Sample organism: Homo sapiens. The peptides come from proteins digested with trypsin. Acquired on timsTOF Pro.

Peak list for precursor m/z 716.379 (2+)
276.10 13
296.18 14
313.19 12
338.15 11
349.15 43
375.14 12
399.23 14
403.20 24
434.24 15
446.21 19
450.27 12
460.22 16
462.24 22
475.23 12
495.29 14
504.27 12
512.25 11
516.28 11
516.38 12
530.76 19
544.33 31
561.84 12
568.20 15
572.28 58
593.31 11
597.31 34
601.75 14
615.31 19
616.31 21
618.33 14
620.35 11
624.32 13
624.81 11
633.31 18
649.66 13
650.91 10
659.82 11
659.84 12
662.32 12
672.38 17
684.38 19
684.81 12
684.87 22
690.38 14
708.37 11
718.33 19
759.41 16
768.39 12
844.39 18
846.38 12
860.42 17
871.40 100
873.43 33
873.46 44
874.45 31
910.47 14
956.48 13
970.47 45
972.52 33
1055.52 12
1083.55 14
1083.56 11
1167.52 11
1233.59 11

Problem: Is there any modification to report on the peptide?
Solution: Yes, this peptide has oxidation on M4.

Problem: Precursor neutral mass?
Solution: The expression (m/z − 1.00728) × 2 evaluates to 1430.743 Da.

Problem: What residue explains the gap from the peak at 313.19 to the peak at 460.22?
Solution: The separation is 147.03, consistent with methionine (M) with oxidation at residue mass 147.04.

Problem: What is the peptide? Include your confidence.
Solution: IAQM(+15.99)VNSQAANIR (99%)

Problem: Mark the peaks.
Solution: [(544.33, "y5"), (672.38, "y6"), (759.41, "y7"), (873.46, "y8"), (972.52, "y9"), (624.32, "y11^2"), (659.84, "y12^2"), (313.19, "b3"), (460.22, "b4"), (615.31, "y11-H2O^2"), (871.40, "b8-NH3"), (684.38, "p-CH4SO^2"), (446.21, "internal AQM(+15.99)V")]

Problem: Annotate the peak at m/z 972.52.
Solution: The m/z 972.52 peak is y9, meaning the last 9 residues (VNSQAANIR), charge 1+.

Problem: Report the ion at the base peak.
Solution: Peak at m/z 871.40, assigned b8-NH3: the first 8 residues (IAQMVNSQ), charge 1+ after loss of ammonia.

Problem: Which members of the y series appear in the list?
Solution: y5, y6, y7, y8, y9, y11 and y12.